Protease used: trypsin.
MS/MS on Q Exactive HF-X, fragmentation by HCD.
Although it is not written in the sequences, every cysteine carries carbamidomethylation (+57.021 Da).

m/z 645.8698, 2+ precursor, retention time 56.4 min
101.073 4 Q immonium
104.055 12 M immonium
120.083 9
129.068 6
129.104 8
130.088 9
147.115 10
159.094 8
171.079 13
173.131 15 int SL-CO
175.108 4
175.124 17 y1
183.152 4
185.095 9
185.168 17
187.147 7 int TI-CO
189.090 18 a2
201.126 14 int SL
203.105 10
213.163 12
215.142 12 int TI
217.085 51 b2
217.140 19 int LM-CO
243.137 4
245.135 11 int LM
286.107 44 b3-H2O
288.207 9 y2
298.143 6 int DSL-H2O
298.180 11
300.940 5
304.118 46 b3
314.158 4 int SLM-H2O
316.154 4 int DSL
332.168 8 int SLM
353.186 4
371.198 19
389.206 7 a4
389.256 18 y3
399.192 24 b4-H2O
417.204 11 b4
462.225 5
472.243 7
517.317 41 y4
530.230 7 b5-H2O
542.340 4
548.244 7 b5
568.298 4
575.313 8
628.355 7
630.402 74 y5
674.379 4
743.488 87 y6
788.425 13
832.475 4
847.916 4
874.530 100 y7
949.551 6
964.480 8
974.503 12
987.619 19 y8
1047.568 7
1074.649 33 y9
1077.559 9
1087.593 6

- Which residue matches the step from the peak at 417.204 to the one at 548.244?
  The residue mass of methionine (M) is 131.040, which matches the gap of 131.040.

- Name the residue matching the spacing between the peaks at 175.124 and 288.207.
  Gap of 113.083 observed, consistent with residue mass 113.084 for leucine or isoleucine (L/I).

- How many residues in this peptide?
  Number of residues: 11.

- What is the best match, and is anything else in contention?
  TDSLMLLQTIR, probability 99%
Probable second peptide in the scan: TTLWNVLDAEK (2+), giving 147.12 -> y1; 203.11 -> b2; 462.23 -> y4; 575.31 -> y5; 674.38 -> y6; 788.43 -> y7; 974.50 -> y8; 1087.59 -> y9